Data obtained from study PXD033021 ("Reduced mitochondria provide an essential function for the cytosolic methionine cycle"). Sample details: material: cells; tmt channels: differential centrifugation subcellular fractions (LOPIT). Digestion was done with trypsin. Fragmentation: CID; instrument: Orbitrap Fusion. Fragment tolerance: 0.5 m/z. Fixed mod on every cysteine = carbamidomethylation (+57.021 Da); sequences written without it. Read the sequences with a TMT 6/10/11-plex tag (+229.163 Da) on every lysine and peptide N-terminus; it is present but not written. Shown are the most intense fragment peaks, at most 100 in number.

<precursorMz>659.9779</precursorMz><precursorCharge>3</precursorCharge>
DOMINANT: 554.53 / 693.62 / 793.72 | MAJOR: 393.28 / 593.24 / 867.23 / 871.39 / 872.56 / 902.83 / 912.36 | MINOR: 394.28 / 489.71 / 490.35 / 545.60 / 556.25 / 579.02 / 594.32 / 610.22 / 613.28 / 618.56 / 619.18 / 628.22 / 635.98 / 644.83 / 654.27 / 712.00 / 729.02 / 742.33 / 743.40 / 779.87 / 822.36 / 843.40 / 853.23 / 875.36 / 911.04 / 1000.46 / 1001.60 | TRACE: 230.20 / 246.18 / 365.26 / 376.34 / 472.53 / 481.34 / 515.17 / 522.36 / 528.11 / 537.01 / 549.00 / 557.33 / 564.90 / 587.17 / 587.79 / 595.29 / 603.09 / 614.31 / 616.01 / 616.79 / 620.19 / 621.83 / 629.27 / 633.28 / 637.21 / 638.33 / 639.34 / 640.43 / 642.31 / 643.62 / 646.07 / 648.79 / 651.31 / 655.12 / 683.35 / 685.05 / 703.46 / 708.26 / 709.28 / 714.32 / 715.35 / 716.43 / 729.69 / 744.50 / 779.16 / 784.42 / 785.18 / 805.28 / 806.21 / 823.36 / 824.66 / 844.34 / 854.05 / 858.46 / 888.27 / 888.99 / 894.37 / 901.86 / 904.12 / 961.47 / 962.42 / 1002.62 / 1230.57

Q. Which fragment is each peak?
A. 522.36 y(4)+, 593.24 y(5)+ +A, 708.26 y(6)+ +D, 822.36 y(7)+ +N, 489.71 y(8)++ +R, 554.53 y(9)++ +E, 619.18 y(10)++ +E, 712.00 y(12)++ +GE, 556.25 b(2)+ +YY, 613.28 b(3)+ +G, 742.33 b(4)+ +E, 871.39 b(5)+ +E, 1000.46 b(6)+ +E, 635.98 b(8)++ +RN, 693.62 b(9)++ +D, 729.02 b(10)++ +A, 867.23 b(12)++ +EF, 902.83 b(13)++ +A, 365.26 a(1)+, 714.32 a(4)+, 843.40 a(5)+, 393.28 y(3)+ or b(1)+, 793.72 y(13)++ or b(11)++, 654.27 prec-H2O+++, 557.33 b(2)+ isotope, 594.32 y(5)+ isotope, 614.31 b(3)+ isotope, 709.28 y(6)+ isotope, 743.40 b(4)+ isotope, 823.36 y(7)+ isotope, 1001.60 b(6)+ isotope

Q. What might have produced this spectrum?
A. YYGEEERNDAEFAR
Confidence in the match: secure

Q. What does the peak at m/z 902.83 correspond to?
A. The m/z 902.83 peak is b(13)++, meaning the first 13 residues (YYGEEERNDAEFA), charge 2+.

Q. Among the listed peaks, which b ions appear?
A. b2, b3, b4, b5, b6, b8, b9, b10, b12 and b13.

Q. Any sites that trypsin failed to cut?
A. Missed cleavage count: 1; located after R7.

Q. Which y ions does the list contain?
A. y4, y5, y6, y7, y8, y9, y10 and y12.